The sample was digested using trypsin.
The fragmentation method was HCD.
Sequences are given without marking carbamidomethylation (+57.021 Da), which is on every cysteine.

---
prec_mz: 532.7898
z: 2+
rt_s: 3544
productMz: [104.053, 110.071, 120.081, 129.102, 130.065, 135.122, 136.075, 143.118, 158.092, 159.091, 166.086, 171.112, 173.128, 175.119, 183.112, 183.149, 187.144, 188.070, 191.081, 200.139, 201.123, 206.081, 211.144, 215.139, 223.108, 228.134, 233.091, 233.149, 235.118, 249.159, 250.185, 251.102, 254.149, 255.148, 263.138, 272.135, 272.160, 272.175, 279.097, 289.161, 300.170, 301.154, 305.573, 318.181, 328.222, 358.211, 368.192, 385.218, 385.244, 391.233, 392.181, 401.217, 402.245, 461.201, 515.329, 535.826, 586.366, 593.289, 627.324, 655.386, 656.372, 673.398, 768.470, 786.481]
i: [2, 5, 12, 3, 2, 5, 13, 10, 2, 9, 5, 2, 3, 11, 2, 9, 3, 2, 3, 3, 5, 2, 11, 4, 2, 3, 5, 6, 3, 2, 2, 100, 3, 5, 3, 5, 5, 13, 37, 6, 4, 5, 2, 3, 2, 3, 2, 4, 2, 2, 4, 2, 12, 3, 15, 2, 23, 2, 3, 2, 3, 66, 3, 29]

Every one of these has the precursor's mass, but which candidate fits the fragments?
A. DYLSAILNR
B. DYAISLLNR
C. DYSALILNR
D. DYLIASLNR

Option A, DYLSAILNR.

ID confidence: 99%
Interpreted peaks: 175.12 is y1 | 289.16 is y2 | 402.25 is y3 | 515.33 is y4 | 586.37 is y5 | 673.40 is y6 | 786.48 is y7 | 279.10 is b2 | 392.18 is b3 | 158.09 is y1-NH3 | 272.14 is y2-NH3 | 385.22 is y3-NH3 | 655.39 is y6-H2O | 656.37 is y6-NH3 | 768.47 is y7-H2O | 461.20 is b4-H2O | 251.10 is a2 | 173.13 is internal LS-CO | 183.11 is internal LS-H2O | 200.14 is internal LN-CO | 201.12 is internal LS | 228.13 is internal LN | 254.15 is internal LSA-H2O | 272.16 is internal LSA | 385.24 is internal LSAI | 136.08 is immonium Y